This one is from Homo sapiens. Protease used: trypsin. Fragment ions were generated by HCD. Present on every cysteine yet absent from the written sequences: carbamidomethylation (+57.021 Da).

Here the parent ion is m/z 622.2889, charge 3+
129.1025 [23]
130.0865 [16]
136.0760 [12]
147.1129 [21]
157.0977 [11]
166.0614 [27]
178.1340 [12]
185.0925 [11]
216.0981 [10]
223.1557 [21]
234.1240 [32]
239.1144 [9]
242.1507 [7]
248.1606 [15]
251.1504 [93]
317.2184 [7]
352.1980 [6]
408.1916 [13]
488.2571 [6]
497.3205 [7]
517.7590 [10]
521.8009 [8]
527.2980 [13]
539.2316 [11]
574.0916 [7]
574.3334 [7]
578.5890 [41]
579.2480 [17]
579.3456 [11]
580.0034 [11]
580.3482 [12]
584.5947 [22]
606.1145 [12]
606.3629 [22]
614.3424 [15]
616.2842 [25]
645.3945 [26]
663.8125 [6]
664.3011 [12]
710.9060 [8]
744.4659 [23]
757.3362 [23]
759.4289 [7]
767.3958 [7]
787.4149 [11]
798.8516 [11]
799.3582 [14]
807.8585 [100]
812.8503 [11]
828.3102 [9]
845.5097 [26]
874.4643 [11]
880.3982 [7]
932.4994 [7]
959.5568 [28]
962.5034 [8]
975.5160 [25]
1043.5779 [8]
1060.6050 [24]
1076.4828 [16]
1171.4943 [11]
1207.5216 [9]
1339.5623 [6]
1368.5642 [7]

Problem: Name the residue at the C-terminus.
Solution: That is lysine (K).

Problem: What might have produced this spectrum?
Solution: LHTADRPFVCEMCTK, near certain

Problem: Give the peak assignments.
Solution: 129.1025 [y1-H2O+], 130.0865 [y1-NH3+], 147.1129 [y1+], 223.1557 [a2+], 248.1606 [y2+], 251.1504 [b2+], 352.1980 [b3+], 408.1916 [y3+], 539.2316 [y4+], 584.5947 [y14+++], 616.2842 [precursor-H2O+++], 663.8125 [b11++], 664.3011 [y10++], 757.3362 [y12++], 798.8516 [y13-H2O++], 799.3582 [y13-H2O++ M+1], 807.8585 [y13++], 828.3102 [y6+], 1171.4943 [y9+]